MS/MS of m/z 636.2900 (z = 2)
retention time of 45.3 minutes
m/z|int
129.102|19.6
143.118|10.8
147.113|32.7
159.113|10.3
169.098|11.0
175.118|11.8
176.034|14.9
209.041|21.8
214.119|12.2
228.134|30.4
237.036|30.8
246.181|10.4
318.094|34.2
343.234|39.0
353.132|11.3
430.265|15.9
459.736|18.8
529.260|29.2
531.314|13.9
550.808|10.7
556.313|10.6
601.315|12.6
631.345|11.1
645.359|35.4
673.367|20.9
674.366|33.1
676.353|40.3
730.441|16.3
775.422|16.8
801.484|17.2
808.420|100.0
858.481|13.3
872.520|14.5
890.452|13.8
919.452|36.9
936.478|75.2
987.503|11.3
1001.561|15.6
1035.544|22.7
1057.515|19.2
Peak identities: y1+ +K (147.113) | y2+ +V (246.181) | y3+ +P (343.234) | y4+ +S (430.265) | y5+ +T (531.314) | y6+ +N (645.359) | y7+ +Y (808.420) | y8+ +Q (936.478) | y9+ +V (1035.544) | b2+ +C[Methylthio]S (237.036) | y1-H2O+ (129.102) | y8-NH3+ (919.452) | y8-H2O++ (459.736) | b3-H2O+ (318.094) | a2+ (209.041) | internal-VQ (228.134)
Best hit: C[Methylthio]SVQYNTSPVK
Assignment confidence: 0.99
Modified residues: methylthio (MMTS) blocking on C1 | Theoretical neutral mass: 1270.5686 Da | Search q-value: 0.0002 | Organism: Rattus norvegicus
Probably mixed in: AAQEAAATQLGLK (2+), giving y7+ (730.441) | y8+ (801.484) | y9+ (872.520) | y10+ (1001.561)

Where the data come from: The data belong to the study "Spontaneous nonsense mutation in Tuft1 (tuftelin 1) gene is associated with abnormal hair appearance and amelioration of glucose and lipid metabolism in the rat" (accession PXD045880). Sample from Rattus norvegicus. Conditions of this sample: strain: BXH6 recombinant inbred; material: liver; genotype: wild type. Enzymatic digestion was performed using trypsin. Instrument and fragmentation method: Orbitrap Exploris 480, HCD.